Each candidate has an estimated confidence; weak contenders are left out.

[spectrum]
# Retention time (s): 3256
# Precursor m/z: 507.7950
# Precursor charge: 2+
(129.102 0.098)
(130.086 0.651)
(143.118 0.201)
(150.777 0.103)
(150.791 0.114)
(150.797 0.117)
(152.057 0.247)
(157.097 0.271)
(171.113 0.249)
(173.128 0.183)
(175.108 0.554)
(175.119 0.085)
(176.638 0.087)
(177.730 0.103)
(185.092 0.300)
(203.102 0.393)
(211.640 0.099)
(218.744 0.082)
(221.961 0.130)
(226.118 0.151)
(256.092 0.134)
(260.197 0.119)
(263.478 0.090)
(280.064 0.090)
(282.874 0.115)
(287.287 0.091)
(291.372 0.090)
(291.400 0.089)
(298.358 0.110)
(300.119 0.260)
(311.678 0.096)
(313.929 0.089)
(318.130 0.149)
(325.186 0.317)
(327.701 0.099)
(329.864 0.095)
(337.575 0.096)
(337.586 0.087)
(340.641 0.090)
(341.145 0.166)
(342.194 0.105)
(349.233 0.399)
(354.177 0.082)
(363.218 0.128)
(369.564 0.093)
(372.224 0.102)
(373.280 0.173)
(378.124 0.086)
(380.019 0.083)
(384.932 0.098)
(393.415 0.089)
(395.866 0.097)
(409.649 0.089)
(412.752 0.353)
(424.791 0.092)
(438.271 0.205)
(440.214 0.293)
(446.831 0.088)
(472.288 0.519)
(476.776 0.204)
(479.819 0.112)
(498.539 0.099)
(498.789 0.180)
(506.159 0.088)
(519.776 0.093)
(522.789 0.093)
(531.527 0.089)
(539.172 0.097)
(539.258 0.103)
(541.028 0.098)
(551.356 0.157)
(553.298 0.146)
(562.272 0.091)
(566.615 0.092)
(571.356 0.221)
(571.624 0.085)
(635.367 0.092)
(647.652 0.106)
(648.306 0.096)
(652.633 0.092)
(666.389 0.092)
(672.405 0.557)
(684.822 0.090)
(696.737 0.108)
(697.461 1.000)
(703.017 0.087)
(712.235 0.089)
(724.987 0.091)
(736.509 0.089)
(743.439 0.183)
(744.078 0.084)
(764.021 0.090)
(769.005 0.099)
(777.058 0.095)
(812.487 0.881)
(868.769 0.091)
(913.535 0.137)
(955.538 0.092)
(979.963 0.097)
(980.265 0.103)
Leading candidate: TTDPQVILK - firm
Chemical formula: C45H79N11O15
Precursor error: -0.3 ppm
Backbone bonds with an ion: 5 of 8
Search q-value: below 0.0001
Protein: Uncharacterized protein (CHLRE_01g004000v5, A0A2K3E4X3)
Precursor neutral mass: 1013.575 Da
Peak labels: 129.10 -> y1-H2O | 130.09 -> y1-NH3 | 175.11 -> a2 | 185.09 -> b2-H2O | 203.10 -> b2 | 260.20 -> y2 | 300.12 -> b3-H2O | 318.13 -> b3 | 325.19 -> int PQV | 341.15 -> int DPQ | 349.23 -> y6++ | 373.28 -> y3 | 438.27 -> int PQVI | 440.21 -> int DPQV | 498.79 -> parent-H2O++ | 551.36 -> int PQVIL | 697.46 -> y6 | 812.49 -> y7 | 913.54 -> y8

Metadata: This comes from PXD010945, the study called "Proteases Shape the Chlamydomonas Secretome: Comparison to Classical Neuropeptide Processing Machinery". Organism(s): Chlamydomonas reinhardtii. Sample details: material: soluble secretome of mating gametes; extract: SDS-PAGE gel slice, tryptic digest. The digestion used trypsin. Spectra from Orbitrap Fusion.